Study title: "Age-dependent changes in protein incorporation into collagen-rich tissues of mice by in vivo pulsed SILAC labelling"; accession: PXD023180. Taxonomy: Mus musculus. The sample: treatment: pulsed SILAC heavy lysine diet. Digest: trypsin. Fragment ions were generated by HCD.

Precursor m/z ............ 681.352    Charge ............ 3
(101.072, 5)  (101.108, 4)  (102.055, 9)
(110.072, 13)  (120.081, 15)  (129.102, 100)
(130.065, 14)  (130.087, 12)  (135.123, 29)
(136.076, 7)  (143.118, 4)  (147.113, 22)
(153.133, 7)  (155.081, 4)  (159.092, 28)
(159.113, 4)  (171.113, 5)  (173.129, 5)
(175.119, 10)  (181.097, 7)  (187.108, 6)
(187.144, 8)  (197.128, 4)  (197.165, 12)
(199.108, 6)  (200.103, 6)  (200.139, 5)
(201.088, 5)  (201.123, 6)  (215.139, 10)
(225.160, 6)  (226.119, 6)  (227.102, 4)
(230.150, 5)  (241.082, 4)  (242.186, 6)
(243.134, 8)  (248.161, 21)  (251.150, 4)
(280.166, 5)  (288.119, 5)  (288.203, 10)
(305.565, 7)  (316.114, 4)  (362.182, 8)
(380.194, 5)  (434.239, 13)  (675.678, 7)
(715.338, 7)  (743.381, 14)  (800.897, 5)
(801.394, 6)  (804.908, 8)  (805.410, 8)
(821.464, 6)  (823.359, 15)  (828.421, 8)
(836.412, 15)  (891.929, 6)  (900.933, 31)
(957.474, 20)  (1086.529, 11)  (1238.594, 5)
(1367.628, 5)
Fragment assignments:
y1-H2O 129.102
y16++ 900.933
imm. W 159.092
y1 147.113
y2 248.161
y17++ 957.474
y15++ 836.412
y3 434.239
y1-NH3 130.087
y9 1086.529
imm. E 102.055
b15++ isotope 805.410
b15++ 804.908
precursor-NH3+++ 675.678
y14++ isotope 801.394
b2 242.186
y16-H2O++ 891.929
b2-NH3 225.160
y2-H2O 230.150
y14++ 800.897
a1 101.108
internal EAD 316.114
Assignment: KLEADVSGRPPPTMEWTK
ID confidence: firm
Mods: none; Share of listed intensity explained: 52%; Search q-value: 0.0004; Protein: Titin (Ttn, A2ASS6); Residues: 23269-23286; Order taken from the database: D5-R9, P10-E15